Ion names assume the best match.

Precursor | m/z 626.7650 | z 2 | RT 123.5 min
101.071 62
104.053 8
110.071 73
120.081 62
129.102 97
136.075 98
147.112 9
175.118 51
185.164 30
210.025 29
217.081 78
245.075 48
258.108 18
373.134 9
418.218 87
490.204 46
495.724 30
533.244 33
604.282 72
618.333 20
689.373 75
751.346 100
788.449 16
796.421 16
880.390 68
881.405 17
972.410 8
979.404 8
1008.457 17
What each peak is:
y1 175.118
y3 418.218
y4 533.244
y5 604.282
y6 751.346
y7 880.390
y8 1008.457
b2 245.075
b3 373.134
y8-H2O++ 495.724
a2 217.081
internal EQ 258.108
imm(Q) 101.071
imm(F) 120.081
Proposed sequence: DEQEFADGWR
Probability correct: 0.99
Runners-up: n/a
Modifications: none; Formula: C54H73N15O20; Explained intensity: 57%; Cleavages seen: 7 of 9; Taxon: Pseudomonas putida; Neutral mass: 1251.515 Da

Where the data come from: The sample was obtained from Pseudomonas putida KT2440. The enzyme used for digestion was trypsin. The data come from LTQ Orbitrap XL.